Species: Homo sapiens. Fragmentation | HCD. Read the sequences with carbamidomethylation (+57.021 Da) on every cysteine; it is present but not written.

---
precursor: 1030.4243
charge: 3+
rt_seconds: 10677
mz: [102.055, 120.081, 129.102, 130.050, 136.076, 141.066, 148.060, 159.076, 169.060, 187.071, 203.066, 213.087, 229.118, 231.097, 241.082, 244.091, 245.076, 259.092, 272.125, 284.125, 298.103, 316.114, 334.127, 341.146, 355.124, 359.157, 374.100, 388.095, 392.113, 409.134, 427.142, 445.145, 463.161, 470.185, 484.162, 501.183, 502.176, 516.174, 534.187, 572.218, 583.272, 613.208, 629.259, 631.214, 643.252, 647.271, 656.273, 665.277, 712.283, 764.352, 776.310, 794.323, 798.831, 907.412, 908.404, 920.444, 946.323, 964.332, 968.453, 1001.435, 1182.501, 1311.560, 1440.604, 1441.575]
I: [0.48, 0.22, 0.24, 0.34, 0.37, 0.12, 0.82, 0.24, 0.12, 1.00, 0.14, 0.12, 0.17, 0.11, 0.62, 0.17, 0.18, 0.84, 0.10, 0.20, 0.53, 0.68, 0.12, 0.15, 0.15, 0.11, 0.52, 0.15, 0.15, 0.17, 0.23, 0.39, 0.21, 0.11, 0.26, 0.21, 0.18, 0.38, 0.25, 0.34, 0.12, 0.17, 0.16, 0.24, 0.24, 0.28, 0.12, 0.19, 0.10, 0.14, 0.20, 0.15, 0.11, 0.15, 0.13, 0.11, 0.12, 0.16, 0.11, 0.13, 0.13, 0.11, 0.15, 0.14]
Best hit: EDM[Oxidation]AALEKDYEEVGVDSVEGEGEEEGEE, probable, 90%
Modifications: oxidation on M3
Calculated mass: 3088.2350 Da
Precursor mass error: +5.2 ppm
Matched intensity: 63%
Bond coverage: 13 of 27
Measured neutral mass: 3088.251 Da
Annotation: {"a1": 102.055, "y1-H2O": 130.050, "Y immonium": 136.076, "y1": 148.060, "EG-CO internal": 159.076, "EG-H2O internal": 169.060, "EG internal": 187.071, "DS internal": 203.066, "EV internal": 229.118, "GEG internal": 244.091, "b2": 245.076, "y2-H2O": 259.092, "GVD internal": 272.125, "y3-H2O": 316.114, "y3": 334.127, "GVDS internal": 359.157, "b3-H2O": 374.100, "b3": 392.113, "b4-H2O": 445.145, "y4": 463.161, "b5-CH4SO": 470.185, "b5-H2O": 516.174, "b5": 534.187, "b6-CH4SO": 583.272, "b6-H2O": 629.259, "b6": 647.271, "b11++": 656.273, "b12-NH3++": 712.283, "b7": 776.310, "b14++": 798.831, "y9-H2O": 946.323, "y9": 964.332, "b9-H2O": 1001.435, "b10": 1182.501, "b11": 1311.560, "b12": 1440.604}